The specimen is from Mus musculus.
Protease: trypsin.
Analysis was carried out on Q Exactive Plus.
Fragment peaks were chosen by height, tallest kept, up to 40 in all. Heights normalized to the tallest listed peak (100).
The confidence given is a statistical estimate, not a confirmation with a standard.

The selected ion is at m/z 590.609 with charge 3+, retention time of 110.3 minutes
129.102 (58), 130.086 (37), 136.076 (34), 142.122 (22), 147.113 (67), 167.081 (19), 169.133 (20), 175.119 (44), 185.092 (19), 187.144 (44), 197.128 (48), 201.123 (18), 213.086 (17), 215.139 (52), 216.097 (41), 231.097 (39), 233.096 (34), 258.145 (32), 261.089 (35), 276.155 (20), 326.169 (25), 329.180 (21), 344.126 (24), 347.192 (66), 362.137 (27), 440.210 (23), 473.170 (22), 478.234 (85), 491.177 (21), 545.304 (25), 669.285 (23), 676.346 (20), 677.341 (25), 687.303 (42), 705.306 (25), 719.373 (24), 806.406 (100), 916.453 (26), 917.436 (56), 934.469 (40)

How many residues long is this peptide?
It contains 15 residues.

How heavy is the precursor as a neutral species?
Multiplying (m/z − 1.00728) by 3 gives a neutral mass of 1768.805 Da.

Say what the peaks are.
y1+	147.113
y2+	276.155
y3+	347.192
y4+	478.234
y6+	719.373
y7+	806.406
y8+	934.469
b2+	215.139
b6+	705.306
y1-H2O+	129.102
y1-NH3+	130.086
y2-H2O+	258.145
y3-H2O+	329.180
y8-H2O+	916.453
y8-NH3+	917.436
b2-H2O+	197.128
b3-H2O+	326.169
b6-H2O+	687.303
a2+	187.144
int. TE-H2O	213.086
int. QS	216.097
int. TE	231.097
int. TM	233.096
int. EM	261.089
int. TEM-H2O	344.126
int. TEM	362.137
int. TEME	491.177

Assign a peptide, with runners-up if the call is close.
LTEMETMQSQLMAEK
Estimated confidence: very strong, 99%